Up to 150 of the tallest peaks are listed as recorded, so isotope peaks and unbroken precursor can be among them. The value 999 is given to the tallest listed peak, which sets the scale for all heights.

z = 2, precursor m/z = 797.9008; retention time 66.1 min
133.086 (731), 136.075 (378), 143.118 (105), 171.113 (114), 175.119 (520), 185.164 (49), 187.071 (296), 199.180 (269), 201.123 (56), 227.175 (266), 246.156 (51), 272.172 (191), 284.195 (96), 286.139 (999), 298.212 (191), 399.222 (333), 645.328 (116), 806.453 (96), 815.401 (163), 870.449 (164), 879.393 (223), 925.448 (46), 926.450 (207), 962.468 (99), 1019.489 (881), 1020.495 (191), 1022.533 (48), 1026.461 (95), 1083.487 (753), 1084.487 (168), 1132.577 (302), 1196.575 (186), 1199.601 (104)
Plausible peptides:
1. DAVLLGFSM[+15.9949]GGGEVAR (confidence 0.99)
Chemical formula: C68H111N19O23S
Mass error: +3.1 ppm
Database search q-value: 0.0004
Observed mass: 1593.787 Da
Residues whose order the peaks leave open: D1-A2, S8-M9, G10-V14
Fragment ions:
143.118 → AV-CO internal
171.113 → AV internal
175.119 → y(1)
187.071 → b(2)
199.180 → LL-CO internal
227.175 → LL internal
246.156 → y(2)
284.195 → AVL internal
286.139 → b(3)
399.222 → b(4)
645.328 → y(7)
815.401 → y(9)-CH4SO
879.393 → y(9)
962.468 → y(10)-CH4SO
1019.489 → y(11)-CH4SO
1020.495 → y(11)-CH4SO isotope
1026.461 → y(10)
1083.487 → y(11)
1084.487 → y(11) isotope
1132.577 → y(12)-CH4SO
1196.575 → y(12)

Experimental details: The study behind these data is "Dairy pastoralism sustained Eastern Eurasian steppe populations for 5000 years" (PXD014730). Conditions of this sample: organism: Homo sapiens (ancient); material: dental calculus; extract: demineralized, SP3 protein extraction. The peptides come from proteins digested with trypsin. Spectra from Q Exactive.